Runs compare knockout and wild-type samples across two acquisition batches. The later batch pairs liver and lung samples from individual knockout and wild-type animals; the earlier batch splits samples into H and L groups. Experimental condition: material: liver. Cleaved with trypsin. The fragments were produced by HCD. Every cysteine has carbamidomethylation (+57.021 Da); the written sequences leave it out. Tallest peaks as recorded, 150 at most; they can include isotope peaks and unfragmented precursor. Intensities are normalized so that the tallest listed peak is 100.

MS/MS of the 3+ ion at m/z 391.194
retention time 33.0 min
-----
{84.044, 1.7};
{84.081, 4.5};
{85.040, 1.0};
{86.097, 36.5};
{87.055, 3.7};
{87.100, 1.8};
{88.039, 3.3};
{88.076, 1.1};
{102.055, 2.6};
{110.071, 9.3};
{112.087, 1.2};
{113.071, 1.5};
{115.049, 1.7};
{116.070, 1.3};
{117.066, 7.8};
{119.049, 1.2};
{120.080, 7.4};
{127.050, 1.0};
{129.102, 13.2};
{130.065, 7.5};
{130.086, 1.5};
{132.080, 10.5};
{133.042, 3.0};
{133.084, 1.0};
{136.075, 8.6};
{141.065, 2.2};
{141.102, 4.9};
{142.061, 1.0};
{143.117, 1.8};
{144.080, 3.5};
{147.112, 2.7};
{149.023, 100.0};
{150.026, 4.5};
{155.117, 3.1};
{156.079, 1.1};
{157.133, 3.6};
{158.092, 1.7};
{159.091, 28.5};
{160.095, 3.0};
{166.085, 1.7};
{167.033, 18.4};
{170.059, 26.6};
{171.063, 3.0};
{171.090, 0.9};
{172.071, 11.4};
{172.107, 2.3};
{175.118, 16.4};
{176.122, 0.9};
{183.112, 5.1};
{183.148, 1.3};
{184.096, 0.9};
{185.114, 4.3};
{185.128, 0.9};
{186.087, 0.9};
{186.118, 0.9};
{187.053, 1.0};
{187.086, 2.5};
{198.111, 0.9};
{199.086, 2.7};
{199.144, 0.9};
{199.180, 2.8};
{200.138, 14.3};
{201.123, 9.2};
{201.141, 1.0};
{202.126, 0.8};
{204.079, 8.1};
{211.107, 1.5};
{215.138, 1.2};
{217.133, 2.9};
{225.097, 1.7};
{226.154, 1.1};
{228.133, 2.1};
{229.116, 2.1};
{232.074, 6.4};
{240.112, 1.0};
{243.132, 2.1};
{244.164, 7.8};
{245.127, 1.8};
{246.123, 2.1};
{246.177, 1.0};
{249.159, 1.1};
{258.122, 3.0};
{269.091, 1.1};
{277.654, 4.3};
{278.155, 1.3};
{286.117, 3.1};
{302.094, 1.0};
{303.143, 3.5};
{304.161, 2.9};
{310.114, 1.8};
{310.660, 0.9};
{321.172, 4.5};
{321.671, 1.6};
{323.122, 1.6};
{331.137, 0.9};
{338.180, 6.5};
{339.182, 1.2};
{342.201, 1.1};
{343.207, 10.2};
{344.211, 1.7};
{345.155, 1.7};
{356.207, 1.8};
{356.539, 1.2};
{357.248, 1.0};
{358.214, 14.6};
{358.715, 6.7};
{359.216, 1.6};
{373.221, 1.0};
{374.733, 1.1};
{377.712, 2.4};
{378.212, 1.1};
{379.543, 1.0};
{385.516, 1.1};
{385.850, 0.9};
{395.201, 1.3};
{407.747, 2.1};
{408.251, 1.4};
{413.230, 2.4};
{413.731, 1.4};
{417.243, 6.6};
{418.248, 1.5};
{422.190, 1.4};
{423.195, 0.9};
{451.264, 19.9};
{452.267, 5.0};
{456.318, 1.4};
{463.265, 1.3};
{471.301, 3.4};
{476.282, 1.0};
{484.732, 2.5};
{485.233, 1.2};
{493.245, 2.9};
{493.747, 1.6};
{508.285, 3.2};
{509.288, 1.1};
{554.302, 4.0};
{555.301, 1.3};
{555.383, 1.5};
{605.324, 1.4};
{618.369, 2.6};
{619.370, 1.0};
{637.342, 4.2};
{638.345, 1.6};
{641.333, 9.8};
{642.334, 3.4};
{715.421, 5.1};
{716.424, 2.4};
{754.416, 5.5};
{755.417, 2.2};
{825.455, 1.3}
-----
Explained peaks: 175.118 -> y1, 304.161 -> y2, 417.243 -> y3, 554.302 -> y4, 277.654 -> y4++, 641.333 -> y5, 321.172 -> y5++, 754.416 -> y6, 377.712 -> y6++, 825.455 -> y7, 413.230 -> y7++, 493.245 -> y8++, 158.092 -> y1-NH3, 484.732 -> y8-NH3++, 385.516 -> precursor-NH3+++, 338.180 -> LSH internal, 345.155 -> CAL internal, 451.264 -> LSHL internal, 84.044 -> imm. E-H2O, 86.097 -> imm. L/I, 102.055 -> imm. E, 110.071 -> imm. H, 112.087 -> imm. R-NH3, 133.042 -> imm. C(cam), 159.091 -> imm. W, 87.100 -> imm. L/I M+1, 160.095 -> imm. W M+1, 176.122 -> y1 M+1, 278.155 -> y4++ M+1, 321.671 -> y5++ M+1, 339.182 -> LSH internal M+1, 378.212 -> y6++ M+1, 385.850 -> precursor-NH3+++ M+1, 413.731 -> y7++ M+1, 418.248 -> y3 M+1, 452.267 -> LSHL internal M+1, 485.233 -> y8-NH3++ M+1, 493.747 -> y8++ M+1, 555.301 -> y4 M+1, 642.334 -> y5 M+1, 755.417 -> y6 M+1
Best hit: WCALSHLER - 0.99
PTMs: only the fixed ones
Calculated monoisotopic mass: 1170.5604 Da
Share of listed intensity explained: 31%
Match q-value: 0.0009
Neutral mass: 1170.560 Da
Residues whose order the peaks leave open: none